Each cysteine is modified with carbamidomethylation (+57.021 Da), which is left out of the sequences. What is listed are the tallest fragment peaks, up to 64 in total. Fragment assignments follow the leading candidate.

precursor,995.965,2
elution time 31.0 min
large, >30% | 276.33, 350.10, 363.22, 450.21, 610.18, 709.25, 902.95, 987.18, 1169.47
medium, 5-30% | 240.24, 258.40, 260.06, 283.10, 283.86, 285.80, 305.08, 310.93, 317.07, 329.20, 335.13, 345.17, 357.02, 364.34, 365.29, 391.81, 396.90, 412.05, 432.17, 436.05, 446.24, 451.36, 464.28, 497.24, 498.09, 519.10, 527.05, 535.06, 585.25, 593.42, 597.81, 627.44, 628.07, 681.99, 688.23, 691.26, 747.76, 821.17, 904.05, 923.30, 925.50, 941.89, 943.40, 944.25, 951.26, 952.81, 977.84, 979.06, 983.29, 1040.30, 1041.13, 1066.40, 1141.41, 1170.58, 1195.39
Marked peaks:
* 610.18 = y5
* 450.21 = y4
* 987.18 = precursor-H2O++
* 709.25 = y6
* 1169.47 = b10
* 363.22 = y3
* 350.10 = b3
* 902.95 = y15++
* 585.25 = b10++
* 951.26 = y8
* 432.17 = y4-H2O
* 1170.58 = b10 13C
* 1040.30 = b9
* 1066.40 = y9
* 691.26 = y6-H2O or b12++
* 345.17 = y3-H2O
* 1041.13 = b9 13C
* 747.76 = y13++
* 943.40 = y16-H2O++
* 364.34 = y3 13C
* 451.36 = y4 13C
* 497.24 = b4
* 925.50 = b8
Interpretation: SVYFTGNRDEIVCSSEK
ID confidence: 0.99
Calculated mass: 1989.9102 Da; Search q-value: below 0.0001; Protein match: ESX secretion system protein YukB (yukB, C0SPA7); Stretches of unproven order: S1-V2, T5-R8, S15-K17

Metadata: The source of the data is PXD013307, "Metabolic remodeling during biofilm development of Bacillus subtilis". Material from Bacillus subtilis subsp. subtilis NCIB 3610 = ATCC 6051 = DSM 10 was analysed. Sample details: strain: NCIB 3610; material: pellicle biofilm cells; time: 32 h. Protein cleavage by trypsin. Ions fragmented via HCD. The fragment scans are low resolution (about ±0.5 m/z).